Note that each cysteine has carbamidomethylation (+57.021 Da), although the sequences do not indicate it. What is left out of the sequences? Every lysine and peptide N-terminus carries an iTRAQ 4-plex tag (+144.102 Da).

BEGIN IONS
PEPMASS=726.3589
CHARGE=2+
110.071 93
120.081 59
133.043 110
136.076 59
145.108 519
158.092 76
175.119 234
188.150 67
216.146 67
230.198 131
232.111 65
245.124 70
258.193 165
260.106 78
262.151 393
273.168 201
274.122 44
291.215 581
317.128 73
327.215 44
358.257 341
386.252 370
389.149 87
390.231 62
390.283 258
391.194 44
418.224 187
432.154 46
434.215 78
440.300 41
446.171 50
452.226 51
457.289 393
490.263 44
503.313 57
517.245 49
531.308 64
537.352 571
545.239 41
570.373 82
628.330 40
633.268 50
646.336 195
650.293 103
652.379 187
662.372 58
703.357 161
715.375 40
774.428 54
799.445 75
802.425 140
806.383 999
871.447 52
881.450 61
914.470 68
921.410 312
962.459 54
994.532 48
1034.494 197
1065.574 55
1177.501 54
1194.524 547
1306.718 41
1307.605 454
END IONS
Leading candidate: ICLN[Deamidated]GVCVESR, probability 99%
PTMs: deamidation on N4
Elemental formula: C56[13C]3H102N17[15N]O20S2
Calculated mass: 1450.7030 Da
Mass error: +0.2 ppm
Share of listed intensity explained: 55%
Taxon: Mus musculus
Observed mass: 1450.703 Da
Identified fragments:
mz,ion
175.119,y1
262.151,y2
391.194,y3
490.263,y4
650.293,y5
806.383,y7
921.410,y8
1034.494,y9
1194.524,y10
258.193,b1
418.224,b2
531.308,b3
646.336,b4
703.357,b5
802.425,b6
962.459,b7
158.092,y1-NH3
245.124,y2-NH3
633.268,y5-NH3
1177.501,y10-NH3
628.330,b4-H2O
230.198,a1
390.231,a2
503.313,a3
774.428,a6
232.111,internal-VC-CO
260.106,internal-VC
274.122,internal-CL
317.128,internal-GVC
389.149,internal-CLN[Deamidated]
432.154,internal-N[Deamidated]GVC
446.171,internal-CLN[Deamidated]G
133.043,imm C(cam)
145.108,cleaved tag

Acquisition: In terms of species, the sample is from Mus musculus. Sample details: material: sperm; itraq mix: Cmtm4 knockout and wild type. Protease for the digest: trypsin. Spectrometer: Q Exactive.